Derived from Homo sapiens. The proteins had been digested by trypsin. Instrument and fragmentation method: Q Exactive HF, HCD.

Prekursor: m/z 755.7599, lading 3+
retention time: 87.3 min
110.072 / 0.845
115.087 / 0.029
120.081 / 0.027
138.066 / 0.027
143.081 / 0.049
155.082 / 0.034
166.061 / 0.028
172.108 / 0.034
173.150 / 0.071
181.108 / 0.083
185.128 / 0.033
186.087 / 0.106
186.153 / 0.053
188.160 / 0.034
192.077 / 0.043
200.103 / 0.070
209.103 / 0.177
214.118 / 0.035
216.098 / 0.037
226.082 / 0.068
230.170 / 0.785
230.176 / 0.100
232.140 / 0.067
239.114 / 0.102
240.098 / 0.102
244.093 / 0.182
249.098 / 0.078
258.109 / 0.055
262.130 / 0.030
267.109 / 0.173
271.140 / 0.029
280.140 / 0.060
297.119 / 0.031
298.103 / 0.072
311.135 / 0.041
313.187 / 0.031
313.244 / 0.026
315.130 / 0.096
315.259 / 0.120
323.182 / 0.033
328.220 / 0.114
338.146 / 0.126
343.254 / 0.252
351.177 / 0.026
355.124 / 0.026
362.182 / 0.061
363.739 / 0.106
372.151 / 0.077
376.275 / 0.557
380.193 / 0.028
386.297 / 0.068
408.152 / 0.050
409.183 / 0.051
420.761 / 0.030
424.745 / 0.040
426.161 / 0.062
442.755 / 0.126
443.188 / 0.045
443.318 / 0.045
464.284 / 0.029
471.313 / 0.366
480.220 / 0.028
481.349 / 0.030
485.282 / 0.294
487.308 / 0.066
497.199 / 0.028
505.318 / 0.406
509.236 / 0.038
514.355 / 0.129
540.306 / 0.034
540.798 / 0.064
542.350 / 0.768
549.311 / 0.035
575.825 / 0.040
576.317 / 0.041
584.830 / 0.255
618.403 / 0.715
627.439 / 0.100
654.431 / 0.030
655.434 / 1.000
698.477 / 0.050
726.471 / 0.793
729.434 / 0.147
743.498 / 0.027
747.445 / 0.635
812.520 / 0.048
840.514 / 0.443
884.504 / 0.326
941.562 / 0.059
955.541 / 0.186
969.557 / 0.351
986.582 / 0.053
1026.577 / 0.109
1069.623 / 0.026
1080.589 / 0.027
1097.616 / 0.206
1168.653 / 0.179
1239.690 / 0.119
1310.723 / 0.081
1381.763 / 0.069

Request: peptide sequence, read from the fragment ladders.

Charge 3+ and m/z 755.7599 put the neutral mass of the precursor at 2264.258 Da.

y series read C-terminus first; origin at water plus a proton (19.018):
y1 376.275: +357.257 = K(+229.16)
y2 505.318: +129.043 = E
y3 618.403: +113.085 = L/I
y4 747.445: +129.042 = E
y5 884.504: +137.059 = H
y6 955.541: +71.037 = A
y7 1026.577: +71.036 = A
Gap from the last y ion to MH+: 1238.69 = residues left unassigned

b ladder from the N-terminus, baseline proton = 1.007:
b1 343.254: +342.247 = L/I with the terminal +229.16
b2 471.313: +128.059 = Q
b3 542.350: +71.037 = A
b4 655.434: +113.084 = L/I
b5 726.471: +71.037 = A
b6 840.514: +114.043 = N
b7 969.557: +129.043 = E
b8 1097.616: +128.059 = Q
b9 1168.653: +71.037 = A
b10 1239.690: +71.037 = A
b11 1310.723: +71.033 = A
b12 1381.763: +71.040 = A

The peptide [+229.1629]-LQALANEQAAAAHELEK[+229.1629] is the match, with a theoretical mass of 2264.253 Da. Telling L from I takes more than these masses.

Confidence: 99%
Peaks accounted for: 110.072 -> imm. H; 115.087 -> int(AA-CO); 143.081 -> int(AA); 172.108 -> int(QA-CO); 181.108 -> int(AH-CO); 185.128 -> int(AL); 186.087 -> int(AN); 200.103 -> int(QA); 209.103 -> int(AH); 214.118 -> int(AAA); 216.098 -> int(NE-CO); 226.082 -> int(NE-H2O); 230.170 -> whole tag; 239.114 -> int(HE-CO); 240.098 -> int(EQ-H2O); 244.093 -> int(NE); 249.098 -> int(HE-H2O); 258.109 -> int(EQ); 267.109 -> int(HE); 271.140 -> int(QAA); 280.140 -> int(AAH); 297.119 -> int(ANE-H2O); 313.187 -> int(QAL); 315.130 -> int(ANE); 315.259 -> a1; 338.146 -> int(AHE); 343.254 -> b1; 351.177 -> int(AAAH); 362.182 -> int(HEL-H2O); 372.151 -> int(NEQ); 376.275 -> y1; 380.193 -> int(HEL); 409.183 -> int(AAHE); 442.755 -> y5++; 443.188 -> int(ANEQ); 443.318 -> a2; 471.313 -> b2; 487.308 -> y2-H2O; 505.318 -> y2; 509.236 -> int(HELE); 514.355 -> a3; 540.306 -> y8-H2O++; 540.798 -> y8-NH3++; 542.350 -> b3; 549.311 -> y8++; 575.825 -> y9-H2O++; 576.317 -> y9-NH3++; 584.830 -> y9++; 618.403 -> y3; 627.439 -> a4; 655.434 -> b4; 698.477 -> a5; 726.471 -> b5; 729.434 -> y4-H2O; 747.445 -> y4; 812.520 -> a6; 840.514 -> b6; 884.504 -> y5; 941.562 -> a7; 955.541 -> y6; 969.557 -> b7; 1026.577 -> y7; 1069.623 -> a8; 1080.589 -> b8-NH3; 1097.616 -> b8; 1168.653 -> b9; 1239.690 -> b10; 1310.723 -> b11; 1381.763 -> b12